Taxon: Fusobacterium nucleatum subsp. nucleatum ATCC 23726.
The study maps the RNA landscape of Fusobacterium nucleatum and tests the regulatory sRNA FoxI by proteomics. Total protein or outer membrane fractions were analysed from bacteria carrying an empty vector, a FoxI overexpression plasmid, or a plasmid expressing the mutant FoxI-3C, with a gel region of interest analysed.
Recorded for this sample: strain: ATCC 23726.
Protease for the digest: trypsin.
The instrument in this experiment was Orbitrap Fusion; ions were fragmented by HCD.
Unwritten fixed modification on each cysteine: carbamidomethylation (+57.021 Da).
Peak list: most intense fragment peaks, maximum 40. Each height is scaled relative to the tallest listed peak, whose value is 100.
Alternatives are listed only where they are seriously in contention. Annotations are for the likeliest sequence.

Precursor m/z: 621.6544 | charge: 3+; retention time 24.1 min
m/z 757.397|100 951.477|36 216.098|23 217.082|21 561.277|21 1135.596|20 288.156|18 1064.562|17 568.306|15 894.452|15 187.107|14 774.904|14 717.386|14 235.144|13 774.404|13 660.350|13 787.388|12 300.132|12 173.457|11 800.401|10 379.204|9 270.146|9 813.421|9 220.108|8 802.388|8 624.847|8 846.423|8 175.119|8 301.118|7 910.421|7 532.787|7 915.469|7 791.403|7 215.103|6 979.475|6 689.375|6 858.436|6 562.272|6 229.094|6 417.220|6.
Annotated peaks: y1 +R (175.12), y6 (561.28), y7 +V (660.35), y8 +P (757.40), y8++ (379.20), y9 +H (894.45), y10 +G (951.48), y11 +L (1064.56), y11++ (532.79), y12 +A (1135.60), y12++ (568.31), y13++ +I (624.85), y16++ +GGA (717.39), y17++ +N[Deamidated] (774.90), b2 +TN (216.10), int VN[Deamidated]-CO (187.11), int VN[Deamidated] (215.10)
ID: TNVN[Deamidated]GGAIALGHPVGASGNR
Match probability: 80%
Competing matches: TN[Deamidated]VNGGAIALGHPVGASGNR (15%)
Too few site-determining ions to place the modification firmly.
Precursor neutral mass: 1861.941 Da